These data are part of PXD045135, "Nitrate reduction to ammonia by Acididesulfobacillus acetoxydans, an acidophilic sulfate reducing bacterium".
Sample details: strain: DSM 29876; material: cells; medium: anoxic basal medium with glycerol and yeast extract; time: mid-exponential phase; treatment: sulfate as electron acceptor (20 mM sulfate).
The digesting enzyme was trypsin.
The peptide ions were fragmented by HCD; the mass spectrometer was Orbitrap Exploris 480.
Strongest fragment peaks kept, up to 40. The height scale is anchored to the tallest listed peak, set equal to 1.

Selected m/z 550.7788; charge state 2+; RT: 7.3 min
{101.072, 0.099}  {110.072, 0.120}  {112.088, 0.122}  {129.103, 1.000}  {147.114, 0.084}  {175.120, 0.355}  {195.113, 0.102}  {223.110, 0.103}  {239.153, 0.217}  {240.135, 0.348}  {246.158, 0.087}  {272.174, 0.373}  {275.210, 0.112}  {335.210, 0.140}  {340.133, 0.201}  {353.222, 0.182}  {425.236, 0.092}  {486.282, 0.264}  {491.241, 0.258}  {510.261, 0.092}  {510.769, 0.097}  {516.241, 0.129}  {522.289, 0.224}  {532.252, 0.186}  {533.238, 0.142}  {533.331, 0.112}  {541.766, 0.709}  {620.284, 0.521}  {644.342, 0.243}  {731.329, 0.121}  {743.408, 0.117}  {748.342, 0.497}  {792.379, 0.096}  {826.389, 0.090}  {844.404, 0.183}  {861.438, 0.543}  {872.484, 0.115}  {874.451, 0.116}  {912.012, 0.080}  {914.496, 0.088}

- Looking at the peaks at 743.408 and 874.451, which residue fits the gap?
  The gap amounts to 131.043; the matching residue is methionine (M) at residue mass 131.040.

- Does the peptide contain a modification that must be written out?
  No, none.

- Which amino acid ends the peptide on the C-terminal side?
  Arginine, R.

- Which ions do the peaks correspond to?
  175.120 [y1 +R] | 272.174 [y2 +P] | 516.241 [y4 +DE] | 644.342 [y5 +K] | 743.408 [y6 +V] | 874.451 [y7 +M] | 340.133 [b3-H2O] | 541.766 [prec-H2O²⁺] | 112.088 [immonium R-NH3]

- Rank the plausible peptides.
  EPMVKDEPR
Posterior probability: 0.99

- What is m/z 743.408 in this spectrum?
  Assignment for m/z 743.408: y6, i.e. the last 6 residues (VKDEPR), charge 1+.

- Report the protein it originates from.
  Major facilitator superfamily transporter (DEACI_0284, A0A8S0W1P3), residues 11 to 19.

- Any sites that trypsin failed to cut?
  Yes: after K5 (1 in all).

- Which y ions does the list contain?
  y1, y2, y4, y5, y6 and y7.